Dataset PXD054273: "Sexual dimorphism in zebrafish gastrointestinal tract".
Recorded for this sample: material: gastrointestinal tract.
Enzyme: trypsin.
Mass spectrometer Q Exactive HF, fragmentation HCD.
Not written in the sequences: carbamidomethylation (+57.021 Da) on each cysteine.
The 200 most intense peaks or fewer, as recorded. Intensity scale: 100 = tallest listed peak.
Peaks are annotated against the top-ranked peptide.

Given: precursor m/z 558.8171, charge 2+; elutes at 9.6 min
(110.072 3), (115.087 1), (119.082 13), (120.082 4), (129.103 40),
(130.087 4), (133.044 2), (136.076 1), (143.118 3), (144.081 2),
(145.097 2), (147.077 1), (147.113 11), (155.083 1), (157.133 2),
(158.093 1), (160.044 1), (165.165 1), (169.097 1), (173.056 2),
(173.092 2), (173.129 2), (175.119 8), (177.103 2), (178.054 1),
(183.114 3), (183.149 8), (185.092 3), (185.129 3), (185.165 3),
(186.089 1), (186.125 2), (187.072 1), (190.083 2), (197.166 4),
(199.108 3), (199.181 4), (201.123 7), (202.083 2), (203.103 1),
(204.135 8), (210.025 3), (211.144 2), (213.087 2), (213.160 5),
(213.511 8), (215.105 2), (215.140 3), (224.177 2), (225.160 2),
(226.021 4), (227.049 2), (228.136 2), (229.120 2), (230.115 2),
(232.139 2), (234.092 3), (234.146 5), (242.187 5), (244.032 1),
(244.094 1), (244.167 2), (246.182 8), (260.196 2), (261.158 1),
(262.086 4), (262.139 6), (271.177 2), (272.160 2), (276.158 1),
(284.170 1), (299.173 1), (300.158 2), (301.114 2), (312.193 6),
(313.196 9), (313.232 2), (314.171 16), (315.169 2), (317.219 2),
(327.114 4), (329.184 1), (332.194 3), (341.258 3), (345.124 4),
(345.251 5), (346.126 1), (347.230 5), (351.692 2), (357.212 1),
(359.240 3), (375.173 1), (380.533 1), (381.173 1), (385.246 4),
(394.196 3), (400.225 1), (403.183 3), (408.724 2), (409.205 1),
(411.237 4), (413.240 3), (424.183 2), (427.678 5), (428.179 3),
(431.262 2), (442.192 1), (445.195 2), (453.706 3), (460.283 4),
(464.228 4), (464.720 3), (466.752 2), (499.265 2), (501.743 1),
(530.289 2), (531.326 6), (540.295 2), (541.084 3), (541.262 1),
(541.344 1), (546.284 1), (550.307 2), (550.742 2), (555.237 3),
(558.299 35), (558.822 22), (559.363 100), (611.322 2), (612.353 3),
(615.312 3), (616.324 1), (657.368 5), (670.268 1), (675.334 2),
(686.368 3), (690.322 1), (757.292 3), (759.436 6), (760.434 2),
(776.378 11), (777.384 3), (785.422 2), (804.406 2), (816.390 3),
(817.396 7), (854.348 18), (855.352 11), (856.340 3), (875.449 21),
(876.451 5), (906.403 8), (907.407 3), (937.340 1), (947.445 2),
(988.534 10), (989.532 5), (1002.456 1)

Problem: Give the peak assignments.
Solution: y1-H2O 129.103; y1-NH3 130.087; y1 147.113; y2-H2O 186.125; y2 204.135; b2-H2O 224.177; b2-NH3 225.160; b2 242.187; y3-NH3 315.169; y3 332.194; b3 341.258; y4 431.262; y5 546.284; precursor-NH3++ 550.307; precursor++ 558.822; y6 675.334; b6 686.368; y7 776.378; y7 13C 777.384; y8 875.449; y8 13C 876.451; y9 988.534; y9 13C 989.532

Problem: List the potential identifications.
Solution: KLVTEDVQGK (very high)

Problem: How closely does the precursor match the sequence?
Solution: Theoretical m/z = 558.8166, thus error = +0.9 ppm.

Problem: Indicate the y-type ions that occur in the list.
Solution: y1, y2, y3, y4, y5, y6, y7, y8 and y9.

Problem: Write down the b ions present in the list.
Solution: b2, b3 and b6.

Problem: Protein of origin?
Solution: Small ribosomal subunit protein eS1 (rps3a, Q6PBY1), residues 85 to 94.